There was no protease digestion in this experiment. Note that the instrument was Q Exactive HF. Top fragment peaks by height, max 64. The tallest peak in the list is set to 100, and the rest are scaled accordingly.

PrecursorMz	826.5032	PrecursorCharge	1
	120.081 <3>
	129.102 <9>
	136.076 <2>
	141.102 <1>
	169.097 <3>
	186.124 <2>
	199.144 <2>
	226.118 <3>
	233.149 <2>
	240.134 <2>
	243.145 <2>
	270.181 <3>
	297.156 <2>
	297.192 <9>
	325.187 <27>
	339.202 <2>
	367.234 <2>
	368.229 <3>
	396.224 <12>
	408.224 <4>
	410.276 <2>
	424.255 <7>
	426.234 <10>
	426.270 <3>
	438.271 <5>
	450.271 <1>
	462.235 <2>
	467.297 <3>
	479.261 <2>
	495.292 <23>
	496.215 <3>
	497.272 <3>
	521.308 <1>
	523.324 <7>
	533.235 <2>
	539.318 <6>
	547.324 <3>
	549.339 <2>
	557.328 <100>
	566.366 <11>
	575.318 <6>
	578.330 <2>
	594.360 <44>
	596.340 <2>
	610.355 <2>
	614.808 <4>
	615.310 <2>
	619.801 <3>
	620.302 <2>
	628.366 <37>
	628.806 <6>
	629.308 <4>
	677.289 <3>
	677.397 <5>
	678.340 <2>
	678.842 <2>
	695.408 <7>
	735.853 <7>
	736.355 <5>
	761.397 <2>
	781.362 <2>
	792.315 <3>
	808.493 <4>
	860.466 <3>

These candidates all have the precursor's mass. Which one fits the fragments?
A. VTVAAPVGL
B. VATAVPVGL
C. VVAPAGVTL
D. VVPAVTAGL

C, VVAPAGVTL. Looking at matched b and y ions, we get 2 for A, 2 for B, 10 for C and 4 for D.

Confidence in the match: 99%
Ions assigned:
- y6, 557.33
- b7, 594.36
- y7, 628.37
- internal PAGV, 325.19
- b6, 495.29
- a7, 566.37
- internal PAGVT, 426.23
- b8, 695.41
- y6-H2O, 539.32
- b8-H2O, 677.40
- b5, 438.27
- p-H2O, 808.49
- internal PAG, 226.12
- a6, 467.30
- internal AP, 169.10
- b3, 270.18
- internal APAG, 297.16
- internal APA, 240.13
- internal VAPA, 339.20
- b2, 199.14
- y7-H2O, 610.36
- b4, 367.23
- a5, 410.28
- y2, 233.15
- internal AP-CO, 141.10